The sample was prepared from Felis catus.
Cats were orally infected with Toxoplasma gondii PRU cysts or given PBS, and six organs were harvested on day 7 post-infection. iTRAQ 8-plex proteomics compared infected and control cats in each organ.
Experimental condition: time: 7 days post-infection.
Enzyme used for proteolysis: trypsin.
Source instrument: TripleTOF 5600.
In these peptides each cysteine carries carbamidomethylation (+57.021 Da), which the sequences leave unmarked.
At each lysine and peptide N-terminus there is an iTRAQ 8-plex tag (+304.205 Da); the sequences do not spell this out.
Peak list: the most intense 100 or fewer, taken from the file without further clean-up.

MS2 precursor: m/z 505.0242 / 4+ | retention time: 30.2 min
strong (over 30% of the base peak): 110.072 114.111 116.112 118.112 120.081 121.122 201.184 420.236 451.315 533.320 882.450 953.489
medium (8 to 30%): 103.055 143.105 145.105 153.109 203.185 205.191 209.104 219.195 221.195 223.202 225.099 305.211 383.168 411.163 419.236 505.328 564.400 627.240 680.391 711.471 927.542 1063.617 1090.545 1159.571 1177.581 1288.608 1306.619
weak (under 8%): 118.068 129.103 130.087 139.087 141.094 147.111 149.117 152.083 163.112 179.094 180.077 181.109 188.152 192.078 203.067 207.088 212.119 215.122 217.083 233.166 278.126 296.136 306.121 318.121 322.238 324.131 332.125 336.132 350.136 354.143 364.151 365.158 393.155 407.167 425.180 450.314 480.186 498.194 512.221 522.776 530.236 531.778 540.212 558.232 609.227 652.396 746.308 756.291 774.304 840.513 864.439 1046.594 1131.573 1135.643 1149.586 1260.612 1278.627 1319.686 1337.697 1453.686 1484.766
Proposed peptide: DLFSDAHSEFLK (99%)
Precursor mass error: -5.0 ppm
Share of listed intensity explained: 64%
Backbone bonds with an ion: 10 of 11
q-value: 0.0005
What each peak is:
420.236: b1
451.315: y1
110.072: immonium H
533.320: b2
114.111: reporter
121.122: reporter
116.112: reporter
118.112: reporter
882.450: b5
953.489: b6
927.542: y5
209.104: AH internal
564.400: y2
1159.571: b8-H2O
1288.608: b9-H2O
680.391: b3
411.163: SDAH internal
225.099: HS internal
1090.545: b7
1177.581: b8
1306.619: b9
711.471: y3
305.211: whole tag
181.109: AH-CO internal
840.513: y4
1337.697: y9
296.136: AHS internal
278.126: AHS-H2O internal
324.131: DAH internal
864.439: b5-H2O
207.088: HS-H2O internal
354.143: HSE internal
217.083: SE internal
652.396: a3
1453.686: b10
1149.586: a8
1278.627: a9
203.067: SD internal
350.136: FSD internal
336.132: HSE-H2O internal
364.151: SEF internal
1046.594: y6-H2O
1319.686: y9-H2O
425.180: AHSE internal
332.125: FSD-H2O internal
1484.766: y10
1135.643: y7